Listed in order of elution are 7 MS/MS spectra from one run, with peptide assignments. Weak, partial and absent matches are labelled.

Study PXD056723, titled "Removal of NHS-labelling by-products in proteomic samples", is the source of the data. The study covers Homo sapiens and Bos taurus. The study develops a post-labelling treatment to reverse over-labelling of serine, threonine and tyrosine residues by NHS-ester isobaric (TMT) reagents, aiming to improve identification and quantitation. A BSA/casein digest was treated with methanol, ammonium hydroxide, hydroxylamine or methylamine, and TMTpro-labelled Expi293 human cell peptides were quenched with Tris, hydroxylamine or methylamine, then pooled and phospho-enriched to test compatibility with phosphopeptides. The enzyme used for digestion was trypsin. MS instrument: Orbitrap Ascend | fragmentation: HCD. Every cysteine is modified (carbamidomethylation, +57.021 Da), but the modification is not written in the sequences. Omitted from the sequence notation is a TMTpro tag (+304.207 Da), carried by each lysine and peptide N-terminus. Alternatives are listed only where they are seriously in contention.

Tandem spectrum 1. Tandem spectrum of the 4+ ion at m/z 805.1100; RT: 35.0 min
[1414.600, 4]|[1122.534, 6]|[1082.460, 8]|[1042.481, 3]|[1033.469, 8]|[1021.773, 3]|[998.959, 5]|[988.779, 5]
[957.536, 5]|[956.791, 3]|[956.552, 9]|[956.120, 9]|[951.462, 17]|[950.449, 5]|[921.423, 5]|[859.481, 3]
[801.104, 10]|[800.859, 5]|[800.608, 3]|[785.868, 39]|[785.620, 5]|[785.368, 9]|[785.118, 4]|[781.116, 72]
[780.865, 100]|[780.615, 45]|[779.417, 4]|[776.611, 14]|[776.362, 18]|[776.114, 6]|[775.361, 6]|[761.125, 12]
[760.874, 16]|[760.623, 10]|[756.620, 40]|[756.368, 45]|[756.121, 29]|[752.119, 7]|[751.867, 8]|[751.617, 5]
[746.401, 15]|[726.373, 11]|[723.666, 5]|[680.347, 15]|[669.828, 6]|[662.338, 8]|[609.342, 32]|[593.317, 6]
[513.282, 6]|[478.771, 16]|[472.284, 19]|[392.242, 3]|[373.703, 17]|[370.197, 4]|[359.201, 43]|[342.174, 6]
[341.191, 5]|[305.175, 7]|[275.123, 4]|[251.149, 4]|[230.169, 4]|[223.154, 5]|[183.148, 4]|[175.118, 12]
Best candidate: SGSGSVGN[Deamidated]GSS[Phospho]RYSPS[Phospho]QNSPIHHIPSR 0.35; or SGSGSVGNGSSRYS[Phospho]PSQNS[Phospho]PIHHIPSR at M+1 0.35; or SGSGSVGNGS[Phospho]SRYSPSQNS[Phospho]PIHHIPSR at M+1 0.05; or SGSGSVGNGSS[Phospho]RYSPSQNS[Phospho]PIHHIPSR at M+1 0.05
Assignments, assuming the first: 175.118 (y1), 223.154 (int. IH-CO), 251.149 (int. IH), 275.123 (int. HH), 305.175 (y5^2), 341.191 (y3-H2O), 342.174 (y3-NH3), 359.201 (y3), 373.703 (y6^2), 392.242 (b1), 472.284 (y4), 478.771 (y8^2), 513.282 (y9-H2O^2), 593.317 (b4), 609.342 (y5), 662.338 (b5-H2O), 680.347 (b5), 726.373 (y13-H3PO4^2), 746.401 (y6), 775.361 (y13^2), 779.417 (b6), 780.615 (prec-H3PO4^4), 780.865 (prec-H3PO4^4 iso1), 781.116 (prec-H3PO4^4 iso2), 785.868 (b14-H3PO4^2), 800.608 (prec-H2O^4), 800.859 (prec-NH3^4), 801.104 (prec-NH3^4 iso1), 859.481 (y7), 951.462 (b8), 1082.460 (b19-H3PO4^2)

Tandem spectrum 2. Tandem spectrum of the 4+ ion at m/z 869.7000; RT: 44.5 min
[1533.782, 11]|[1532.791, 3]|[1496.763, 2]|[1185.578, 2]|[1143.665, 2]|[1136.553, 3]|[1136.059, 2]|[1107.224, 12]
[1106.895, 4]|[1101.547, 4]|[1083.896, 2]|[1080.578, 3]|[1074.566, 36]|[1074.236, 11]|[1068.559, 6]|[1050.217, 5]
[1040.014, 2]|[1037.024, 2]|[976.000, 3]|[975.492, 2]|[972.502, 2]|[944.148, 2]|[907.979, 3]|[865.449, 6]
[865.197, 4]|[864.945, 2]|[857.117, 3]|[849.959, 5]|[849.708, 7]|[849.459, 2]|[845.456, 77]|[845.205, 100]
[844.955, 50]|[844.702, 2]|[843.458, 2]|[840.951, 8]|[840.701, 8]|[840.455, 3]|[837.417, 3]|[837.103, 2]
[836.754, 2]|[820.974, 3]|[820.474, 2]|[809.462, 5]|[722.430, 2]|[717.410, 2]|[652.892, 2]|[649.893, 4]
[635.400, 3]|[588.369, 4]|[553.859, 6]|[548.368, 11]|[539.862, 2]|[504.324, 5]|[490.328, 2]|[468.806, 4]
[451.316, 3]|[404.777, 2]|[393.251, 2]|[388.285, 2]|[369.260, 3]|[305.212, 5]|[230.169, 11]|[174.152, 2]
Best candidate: KAQAVS[Phospho]EEEEEEEGKSSSPK at M+1 0.99
Share of listed intensity explained: 66% | From protein: ATP-dependent RNA helicase DDX24 (DDX24, Q9GZR7)
Assignments: 305.212 (whole tag), 369.260 (b1^2), 404.777 (b2^2), 451.316 (y1), 468.806 (b3^2), 504.324 (b4^2), 548.368 (y2), 553.859 (b5^2), 588.369 (b6-H3PO4^2), 635.400 (y3), 649.893 (y7^2), 652.892 (b7-H3PO4^2), 717.410 (b8-H3PO4^2), 722.430 (y4), 809.462 (y5), 843.458 (y10^2), 844.955 (prec-H3PO4^4), 845.205 (prec-H3PO4^4 iso1), 845.456 (prec-H3PO4^4 iso2), 864.945 (prec-H2O^4), 865.197 (prec-NH3^4), 865.449 (prec-NH3^4 iso1), 907.979 (y11^2), 972.502 (y12^2), 975.492 (b12-H3PO4^2), 976.000 (b12-H3PO4^2 iso1), 1037.024 (y13^2), 1040.014 (b13-H3PO4^2), 1101.547 (y14^2), 1136.059 (y15-H3PO4^2), 1136.553 (y15-H3PO4^2 iso1), 1185.578 (y16-H3PO4^2)

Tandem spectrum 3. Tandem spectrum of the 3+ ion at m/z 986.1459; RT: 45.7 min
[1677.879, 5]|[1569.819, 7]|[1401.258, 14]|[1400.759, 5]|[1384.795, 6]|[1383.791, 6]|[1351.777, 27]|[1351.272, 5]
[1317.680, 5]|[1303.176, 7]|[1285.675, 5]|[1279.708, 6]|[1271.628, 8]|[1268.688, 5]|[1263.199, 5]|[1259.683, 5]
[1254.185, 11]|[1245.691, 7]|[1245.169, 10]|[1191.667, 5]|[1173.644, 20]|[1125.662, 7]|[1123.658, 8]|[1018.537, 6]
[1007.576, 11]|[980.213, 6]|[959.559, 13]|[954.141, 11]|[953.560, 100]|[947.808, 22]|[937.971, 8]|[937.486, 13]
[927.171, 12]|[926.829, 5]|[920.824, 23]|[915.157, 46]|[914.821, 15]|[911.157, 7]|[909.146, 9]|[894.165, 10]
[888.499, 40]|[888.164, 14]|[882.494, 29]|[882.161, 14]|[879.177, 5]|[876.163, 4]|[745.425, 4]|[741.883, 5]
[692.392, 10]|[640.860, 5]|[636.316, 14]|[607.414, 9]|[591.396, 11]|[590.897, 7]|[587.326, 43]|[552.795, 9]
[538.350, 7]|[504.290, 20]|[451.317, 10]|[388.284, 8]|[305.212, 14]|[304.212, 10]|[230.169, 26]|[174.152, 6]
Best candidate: TS[Phospho]SKESS[Phospho]PIPS[Phospho]PTSDRK 0.25; or TSS[Phospho]KESS[Phospho]PIPS[Phospho]PTSDRK 0.20; or T[Phospho]SSKESS[Phospho]PIPS[Phospho]PTSDRK 0.10; or TSSKES[Phospho]S[Phospho]PIPS[Phospho]PTSDRK 0.10
Localization is not certain.
Assignments, assuming the first: 304.212 (y2^2), 305.212 (whole tag), 451.317 (y1), 504.290 (y6^2), 587.326 (y8-H3PO4^2), 607.414 (y2), 636.316 (y8^2), 692.392 (y10-H3PO4^2), 1007.576 (y6), 1123.658 (b5-H3PO4), 1173.644 (y8-H3PO4), 1271.628 (y8), 1383.791 (y10-H3PO4), 1384.795 (y10-H3PO4 iso1)

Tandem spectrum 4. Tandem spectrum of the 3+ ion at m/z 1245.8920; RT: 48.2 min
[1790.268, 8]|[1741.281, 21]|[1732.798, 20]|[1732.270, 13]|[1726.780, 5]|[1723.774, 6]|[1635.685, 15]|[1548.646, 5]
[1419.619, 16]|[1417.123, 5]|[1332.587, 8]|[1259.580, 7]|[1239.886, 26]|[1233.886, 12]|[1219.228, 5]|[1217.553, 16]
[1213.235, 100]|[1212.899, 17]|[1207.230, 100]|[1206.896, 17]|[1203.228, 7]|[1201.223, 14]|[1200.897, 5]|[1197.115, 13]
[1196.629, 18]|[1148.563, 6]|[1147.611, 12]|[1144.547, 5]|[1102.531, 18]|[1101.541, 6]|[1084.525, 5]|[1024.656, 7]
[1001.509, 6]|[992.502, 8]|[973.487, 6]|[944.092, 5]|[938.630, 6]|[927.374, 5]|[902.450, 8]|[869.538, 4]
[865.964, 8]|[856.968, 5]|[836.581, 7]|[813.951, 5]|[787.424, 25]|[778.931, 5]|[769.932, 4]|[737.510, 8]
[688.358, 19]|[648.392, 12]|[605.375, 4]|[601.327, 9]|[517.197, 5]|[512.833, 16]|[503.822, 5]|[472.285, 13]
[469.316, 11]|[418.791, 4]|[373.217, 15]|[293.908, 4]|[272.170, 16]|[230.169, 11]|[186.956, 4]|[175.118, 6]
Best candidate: KVTSPSSSSS[Phospho]SSSSDSESDDEADVSEVTPR at M+1 0.25; or KVTSPSSSS[Phospho]SSSSSDSESDDEADVSEVTPR at M+1 0.20; or KVTSPSSS[Phospho]SSSSSSDSESDDEADVSEVTPR at M+1 0.15; or KVTSPSSSSSSS[Phospho]SSDSESDDEADVSEVTPR at M+1 0.10
Localization is not certain.
Assignments, assuming the first: 175.118 (y1), 272.170 (y2), 373.217 (y3), 418.791 (b2^2), 469.316 (b3^2), 472.285 (y4), 503.822 (b4-H2O^2), 512.833 (b4^2), 601.327 (y5), 648.392 (b7^2), 688.358 (y6), 737.510 (b1), 769.932 (b10-H3PO4^2), 787.424 (y7), 836.581 (b2), 856.968 (b12-H3PO4^2), 902.450 (y8), 973.487 (y9), 1001.509 (b15-H3PO4^2), 1024.656 (b4), 1084.525 (y10-H2O), 1102.531 (y10), 1212.899 (prec-H3PO4^3), 1213.235 (prec-H3PO4^3 iso1), 1217.553 (y11), 1239.886 (prec-NH3^3), 1332.587 (y12), 1417.123 (b22^2), 1419.619 (y13), 1548.646 (y14), 1635.685 (y15), 1732.270 (b28^2)

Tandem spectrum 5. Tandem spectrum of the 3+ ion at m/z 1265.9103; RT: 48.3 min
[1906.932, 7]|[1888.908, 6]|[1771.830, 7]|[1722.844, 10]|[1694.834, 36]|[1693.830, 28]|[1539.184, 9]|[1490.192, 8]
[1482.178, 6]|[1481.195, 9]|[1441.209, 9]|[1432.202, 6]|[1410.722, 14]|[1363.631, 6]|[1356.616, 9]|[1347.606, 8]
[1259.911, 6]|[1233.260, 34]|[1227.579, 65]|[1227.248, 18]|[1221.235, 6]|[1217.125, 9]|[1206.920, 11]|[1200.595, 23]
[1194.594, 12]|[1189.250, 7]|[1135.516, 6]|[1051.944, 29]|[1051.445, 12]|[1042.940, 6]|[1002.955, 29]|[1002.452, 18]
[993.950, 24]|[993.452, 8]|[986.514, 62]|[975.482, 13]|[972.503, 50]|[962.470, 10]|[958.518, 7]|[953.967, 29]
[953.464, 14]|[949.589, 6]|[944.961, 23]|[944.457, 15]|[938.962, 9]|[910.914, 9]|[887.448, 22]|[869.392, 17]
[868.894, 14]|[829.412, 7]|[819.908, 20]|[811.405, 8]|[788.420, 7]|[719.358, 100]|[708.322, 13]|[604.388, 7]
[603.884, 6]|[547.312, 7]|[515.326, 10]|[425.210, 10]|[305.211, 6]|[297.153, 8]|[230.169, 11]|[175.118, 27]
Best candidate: GGQGDPAVPAQQPADPST[Phospho]PERQSS[Phospho]PSGSEQLVR at M+1 0.65; or GGQGDPAVPAQQPADPS[Phospho]TPERQSS[Phospho]PSGSEQLVR at M+1 0.10; or GGQGDPAVPAQQPADPST[Phospho]PERQS[Phospho]SPSGSEQLVR at M+1 0.05
Localization is not certain.
From protein: Zinc finger protein 185 (ZNF185, O15231)
Assignments, assuming the first: 175.118 (y1), 297.153 (int. PAQ), 305.211 (whole tag), 425.210 (int. PAQQ), 515.326 (y4), 547.312 (b3), 719.358 (b5), 788.420 (y7), 819.908 (y15-H3PO4^2), 868.894 (y15^2), 869.392 (y15^2 iso1), 887.448 (b7), 958.518 (a8), 972.503 (y9), 986.514 (b8), 1002.452 (y18-H3PO4^2), 1002.955 (y18-H3PO4^2 iso1), 1051.445 (y18^2), 1051.944 (y18^2 iso1), 1410.722 (b12), 1693.830 (b15), 1694.834 (b15 iso1)

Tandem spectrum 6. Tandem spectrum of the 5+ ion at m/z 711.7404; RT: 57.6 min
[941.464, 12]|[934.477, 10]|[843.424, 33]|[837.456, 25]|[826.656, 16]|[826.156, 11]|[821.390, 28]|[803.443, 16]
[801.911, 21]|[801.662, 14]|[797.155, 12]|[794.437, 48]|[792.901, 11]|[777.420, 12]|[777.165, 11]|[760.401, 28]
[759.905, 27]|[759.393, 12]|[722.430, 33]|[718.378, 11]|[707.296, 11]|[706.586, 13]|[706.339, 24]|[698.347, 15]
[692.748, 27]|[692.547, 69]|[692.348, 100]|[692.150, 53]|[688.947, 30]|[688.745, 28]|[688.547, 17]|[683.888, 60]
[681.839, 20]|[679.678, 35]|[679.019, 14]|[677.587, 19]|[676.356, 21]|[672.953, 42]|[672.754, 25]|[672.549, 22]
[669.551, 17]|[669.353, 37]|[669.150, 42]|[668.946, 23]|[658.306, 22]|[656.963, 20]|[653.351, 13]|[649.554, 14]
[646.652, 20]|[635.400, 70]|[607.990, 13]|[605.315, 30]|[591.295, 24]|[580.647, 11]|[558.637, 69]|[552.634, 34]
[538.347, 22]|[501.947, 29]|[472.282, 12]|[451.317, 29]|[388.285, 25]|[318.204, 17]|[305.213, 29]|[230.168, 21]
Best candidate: NADSEIKHST[Phospho]PS[Phospho]PTRYS[Phospho]LSPSK 0.20; or NADSEIKHST[Phospho]PS[Phospho]PTRY[Phospho]SLSPSK 0.10; or NADSEIKHST[Phospho]PS[Phospho]PT[Phospho]RYSLSPSK 0.10; or NADSEIKHS[Phospho]TPS[Phospho]PTRYS[Phospho]LSPSK 0.10
Localization is not certain.
Assignments, assuming the first: 305.213 (whole tag), 318.204 (y3^2), 451.317 (y1), 472.282 (b2-H2O), 501.947 (b8^3), 538.347 (y2), 591.295 (b10^3), 605.315 (b3), 635.400 (y3), 683.888 (b7^2), 692.150 (prec-H3PO4^5), 692.348 (b4), 722.430 (y4), 821.390 (b5), 837.456 (b10-H3PO4^2), 843.424 (y12-H3PO4^2), 934.477 (b6)

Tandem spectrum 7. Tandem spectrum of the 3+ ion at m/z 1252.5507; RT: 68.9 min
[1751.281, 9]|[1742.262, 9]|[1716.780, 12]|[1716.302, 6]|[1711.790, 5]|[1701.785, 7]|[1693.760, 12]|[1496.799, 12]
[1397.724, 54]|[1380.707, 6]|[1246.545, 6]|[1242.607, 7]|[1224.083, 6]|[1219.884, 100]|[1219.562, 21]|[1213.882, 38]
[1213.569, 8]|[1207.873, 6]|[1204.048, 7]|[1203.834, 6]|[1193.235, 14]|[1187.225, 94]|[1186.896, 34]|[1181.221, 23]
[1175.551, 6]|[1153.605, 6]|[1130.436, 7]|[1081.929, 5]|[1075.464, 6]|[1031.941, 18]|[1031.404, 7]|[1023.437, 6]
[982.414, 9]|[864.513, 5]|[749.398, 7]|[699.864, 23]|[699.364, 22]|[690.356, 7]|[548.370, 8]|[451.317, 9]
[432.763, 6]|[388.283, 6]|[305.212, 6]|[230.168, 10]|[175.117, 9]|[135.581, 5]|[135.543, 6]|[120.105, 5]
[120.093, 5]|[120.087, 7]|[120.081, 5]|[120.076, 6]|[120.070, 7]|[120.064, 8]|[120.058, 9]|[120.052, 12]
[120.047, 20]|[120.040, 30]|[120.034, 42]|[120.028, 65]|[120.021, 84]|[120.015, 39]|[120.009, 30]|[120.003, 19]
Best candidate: RS[Phospho]STSGDT[Phospho]EEEEEEEVVPFSSDEQKR at M+1 0.30; or RSS[Phospho]TSGDT[Phospho]EEEEEEEVVPFSSDEQKR at M+1 0.20; or RSSTS[Phospho]GDT[Phospho]EEEEEEEVVPFSSDEQKR at M+1 0.15; or RSST[Phospho]SGDT[Phospho]EEEEEEEVVPFSSDEQKR at M+1 0.10
Localization is not certain.
Assignments, assuming the first: 120.081 (imm F), 175.117 (y1), 305.212 (whole tag), 432.763 (y4^2), 690.356 (y9-H2O^2), 699.364 (y9^2), 699.864 (y9^2 iso1), 864.513 (y4), 1031.404 (b15-H3PO4^2), 1075.464 (b7), 1153.605 (y7), 1219.562 (prec-H3PO4^3), 1246.545 (prec-NH3^3), 1380.707 (y9-NH3), 1397.724 (y9), 1496.799 (y10)